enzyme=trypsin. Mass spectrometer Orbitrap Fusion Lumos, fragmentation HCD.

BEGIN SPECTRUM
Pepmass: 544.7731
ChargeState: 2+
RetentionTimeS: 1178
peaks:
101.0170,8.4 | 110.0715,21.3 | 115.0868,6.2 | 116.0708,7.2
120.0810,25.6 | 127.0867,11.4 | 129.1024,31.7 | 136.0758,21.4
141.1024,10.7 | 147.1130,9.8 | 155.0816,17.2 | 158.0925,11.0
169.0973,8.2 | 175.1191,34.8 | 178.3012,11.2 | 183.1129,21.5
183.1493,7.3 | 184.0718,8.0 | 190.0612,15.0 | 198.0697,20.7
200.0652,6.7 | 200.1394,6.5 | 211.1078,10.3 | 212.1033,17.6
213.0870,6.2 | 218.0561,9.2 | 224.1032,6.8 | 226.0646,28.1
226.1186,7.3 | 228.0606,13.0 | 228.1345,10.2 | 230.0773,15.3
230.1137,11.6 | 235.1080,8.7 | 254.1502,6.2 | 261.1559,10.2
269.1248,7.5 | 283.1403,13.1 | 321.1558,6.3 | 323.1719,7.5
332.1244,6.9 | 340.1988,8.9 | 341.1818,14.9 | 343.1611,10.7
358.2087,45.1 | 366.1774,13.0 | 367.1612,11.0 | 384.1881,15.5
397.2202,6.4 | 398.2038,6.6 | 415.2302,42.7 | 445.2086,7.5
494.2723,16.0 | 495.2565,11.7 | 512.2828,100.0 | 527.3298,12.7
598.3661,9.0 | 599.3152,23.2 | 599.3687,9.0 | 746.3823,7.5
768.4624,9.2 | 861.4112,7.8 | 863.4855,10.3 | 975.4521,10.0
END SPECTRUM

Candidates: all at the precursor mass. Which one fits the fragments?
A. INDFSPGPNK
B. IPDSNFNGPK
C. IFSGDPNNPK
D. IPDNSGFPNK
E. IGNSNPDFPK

Answer A: INDFSPGPNK.

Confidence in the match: 99%
What each peak is:
| m/z | ion |
|---|---|
| 147.1130 | y1 +K |
| 261.1559 | y2 +N |
| 358.2087 | y3 +P |
| 415.2302 | y4 +G |
| 512.2828 | y5 +P |
| 599.3152 | y6 +S |
| 746.3823 | y7 +F |
| 861.4112 | y8 +D |
| 975.4521 | y9 +N |
| 228.1345 | b2 +IN |
| 343.1611 | b3 +D |
| 129.1024 | y1-H2O |
| 340.1988 | y3-H2O |
| 341.1818 | y3-NH3 |
| 397.2202 | y4-H2O |
| 398.2038 | y4-NH3 |
| 495.2565 | y5-NH3 |
| 211.1078 | b2-NH3 |
| 200.1394 | a2 |
| 269.1248 | internal GPN |
| 366.1774 | internal PGPN |
| 120.0810 | immonium F |